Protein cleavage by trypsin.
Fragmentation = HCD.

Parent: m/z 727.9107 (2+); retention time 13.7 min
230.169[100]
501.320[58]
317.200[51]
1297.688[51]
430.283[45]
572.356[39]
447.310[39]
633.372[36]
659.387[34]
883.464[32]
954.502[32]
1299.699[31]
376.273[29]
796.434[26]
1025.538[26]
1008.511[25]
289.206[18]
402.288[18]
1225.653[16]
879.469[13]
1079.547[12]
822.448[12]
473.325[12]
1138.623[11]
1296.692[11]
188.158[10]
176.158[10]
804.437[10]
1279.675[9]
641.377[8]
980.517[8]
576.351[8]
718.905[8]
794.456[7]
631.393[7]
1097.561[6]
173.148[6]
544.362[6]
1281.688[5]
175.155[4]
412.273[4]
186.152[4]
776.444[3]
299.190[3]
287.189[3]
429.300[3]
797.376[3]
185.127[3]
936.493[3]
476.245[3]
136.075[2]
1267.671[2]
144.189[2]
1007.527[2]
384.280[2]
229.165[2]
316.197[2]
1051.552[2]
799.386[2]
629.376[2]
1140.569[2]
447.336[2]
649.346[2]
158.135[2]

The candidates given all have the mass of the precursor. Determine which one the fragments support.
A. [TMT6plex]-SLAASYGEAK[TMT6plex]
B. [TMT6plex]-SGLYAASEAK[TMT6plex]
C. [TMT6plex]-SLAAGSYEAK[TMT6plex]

A.

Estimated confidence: 0.99
Peak labels:
mz,ion
230.169,cleaved tag
501.320,b3
317.200,b1
430.283,b2
572.356,b4
447.310,y2
633.372,y4
659.387,b5
883.464,y6
954.502,y7
376.273,y1
796.434,y5
1025.538,y8
1008.511,b8
289.206,a1
402.288,a2
879.469,b7
1079.547,b9
822.448,b6
473.325,a3
1138.623,y9
804.437,b6-H2O
641.377,b5-H2O
980.517,a8
576.351,y3
718.905,p-H2O++
794.456,a6
631.393,a5
544.362,a4
412.273,b2-H2O
429.300,y2-H2O
185.127,internal LA
936.493,y7-H2O
136.075,imm Y
1007.527,y8-H2O
1051.552,a9